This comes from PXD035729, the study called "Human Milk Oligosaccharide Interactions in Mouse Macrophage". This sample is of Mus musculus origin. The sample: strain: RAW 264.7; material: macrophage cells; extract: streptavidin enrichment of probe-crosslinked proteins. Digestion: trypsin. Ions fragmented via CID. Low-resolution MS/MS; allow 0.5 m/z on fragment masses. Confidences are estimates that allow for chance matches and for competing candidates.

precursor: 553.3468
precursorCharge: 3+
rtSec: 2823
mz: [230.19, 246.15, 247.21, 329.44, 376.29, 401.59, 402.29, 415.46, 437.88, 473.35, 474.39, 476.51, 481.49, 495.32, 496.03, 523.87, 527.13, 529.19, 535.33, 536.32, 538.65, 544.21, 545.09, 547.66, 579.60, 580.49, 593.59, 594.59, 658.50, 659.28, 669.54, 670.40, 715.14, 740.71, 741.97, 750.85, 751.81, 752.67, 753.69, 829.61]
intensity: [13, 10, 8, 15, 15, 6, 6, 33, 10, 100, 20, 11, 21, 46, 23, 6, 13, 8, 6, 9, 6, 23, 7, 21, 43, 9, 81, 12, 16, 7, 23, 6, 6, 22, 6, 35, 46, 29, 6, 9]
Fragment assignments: y1 at 376.29, y2 at 473.35, y4 at 669.54, y7++ at 658.50, b4++ at 495.32, b5++ at 544.21, b6++ at 593.59, y5++ or b3++ at 415.46, b3 or y5 at 829.61, precursor-H2O+++ at 547.66, y2 iso1 at 474.39, y4 iso1 at 670.40
Peptide matches: {"[TMT6plex]-IK[TMT6plex]EC[Carbamidomethyl]PVPK[TMT6plex]": 0.99}
Mass error: -1.2 ppm | Source protein: NADPH oxidase 2 (Cybb, Q61093) | Order not fixed by the main ion series: K2-C4